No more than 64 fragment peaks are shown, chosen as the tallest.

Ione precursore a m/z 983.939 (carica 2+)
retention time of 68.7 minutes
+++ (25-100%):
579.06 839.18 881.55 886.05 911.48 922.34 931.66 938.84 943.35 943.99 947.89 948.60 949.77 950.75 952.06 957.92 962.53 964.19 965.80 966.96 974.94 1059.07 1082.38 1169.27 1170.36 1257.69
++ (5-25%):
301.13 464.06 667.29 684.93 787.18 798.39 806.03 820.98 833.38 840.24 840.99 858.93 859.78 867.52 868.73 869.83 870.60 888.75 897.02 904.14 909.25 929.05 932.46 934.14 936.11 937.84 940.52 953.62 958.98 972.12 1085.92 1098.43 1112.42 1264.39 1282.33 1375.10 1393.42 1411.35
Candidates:
* IVTELELSDQEMDC[Carbamidomethyl]ER, confident, 99%
Molecular formula: C79H131N21O33S2; Calculated mass: 1965.8660 Da; Share of listed intensity explained: 22%; Neutral mass: 1965.863 Da; Stretches of unproven order: I1-L5, D9-Q10, C14-R16
Marked peaks:
y3: 464.06
y4: 579.06
b6-H2O: 667.29
b7: 798.39
y6: 839.18
parent-H2O 2+: 974.94
y8: 1082.38
y9: 1169.27
y9 M+1: 1170.36
b11: 1257.69
y10-H2O: 1264.39
y10: 1282.33
y11-H2O: 1393.42
y11: 1411.35

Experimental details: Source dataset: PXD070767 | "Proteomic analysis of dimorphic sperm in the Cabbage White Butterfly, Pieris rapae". Source species: Pieris rapae rapae. The digesting enzyme was trypsin. Peptides were fragmented with CID and the spectra were recorded on Orbitrap Fusion Lumos. Fragments were measured at unit resolution, so match them within 0.5 m/z.